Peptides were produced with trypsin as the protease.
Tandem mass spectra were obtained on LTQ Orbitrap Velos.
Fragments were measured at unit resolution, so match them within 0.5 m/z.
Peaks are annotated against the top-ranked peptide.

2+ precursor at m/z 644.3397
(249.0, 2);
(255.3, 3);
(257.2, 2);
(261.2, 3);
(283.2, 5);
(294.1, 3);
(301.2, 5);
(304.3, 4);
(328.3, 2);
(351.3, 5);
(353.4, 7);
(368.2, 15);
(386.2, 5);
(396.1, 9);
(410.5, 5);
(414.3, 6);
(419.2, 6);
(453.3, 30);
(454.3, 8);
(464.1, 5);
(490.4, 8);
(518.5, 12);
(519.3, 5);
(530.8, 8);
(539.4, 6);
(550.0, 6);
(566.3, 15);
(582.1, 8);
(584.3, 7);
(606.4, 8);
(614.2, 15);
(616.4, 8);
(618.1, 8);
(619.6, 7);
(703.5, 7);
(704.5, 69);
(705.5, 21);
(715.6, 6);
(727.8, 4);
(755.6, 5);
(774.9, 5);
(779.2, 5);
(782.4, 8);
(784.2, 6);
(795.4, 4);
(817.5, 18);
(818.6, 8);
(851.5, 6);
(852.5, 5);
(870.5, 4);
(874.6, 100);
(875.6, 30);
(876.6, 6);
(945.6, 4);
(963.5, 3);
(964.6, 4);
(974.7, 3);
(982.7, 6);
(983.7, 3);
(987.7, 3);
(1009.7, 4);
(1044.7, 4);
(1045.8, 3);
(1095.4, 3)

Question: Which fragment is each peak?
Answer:
y3 +LMR	419.2
y4 +V	518.5
y6 +AD	704.5
y7 +L	817.5
y8 +G	874.6
y9 +I	987.7
y10 +G	1044.7
b4	301.2
b5 +I	414.3
b7 +GL	584.3
b11	982.7
y5-NH3	616.4
b4-H2O	283.2
b6-H2O	453.3
b7-H2O	566.3
b10-H2O	851.5
b11-H2O	964.6
a5	386.2
b6-H2O iso1	454.3
y6 iso1	705.5
y7 iso1	818.6
y8 iso1	875.6
b11 iso1	983.7
y10 iso1	1045.8

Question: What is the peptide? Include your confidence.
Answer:
1) EGGGIGLADVLMR [99%]

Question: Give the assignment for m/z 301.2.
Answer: What appears at m/z 301.2 is b4, namely the first 4 residues (EGGG), charge 1+.

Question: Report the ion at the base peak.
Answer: The annotation at m/z 874.6 is y8, which stands for the last 8 residues (GLADVLMR), charge 1+.

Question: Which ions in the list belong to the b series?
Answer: b4, b5, b7 and b11.

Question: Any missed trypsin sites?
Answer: No.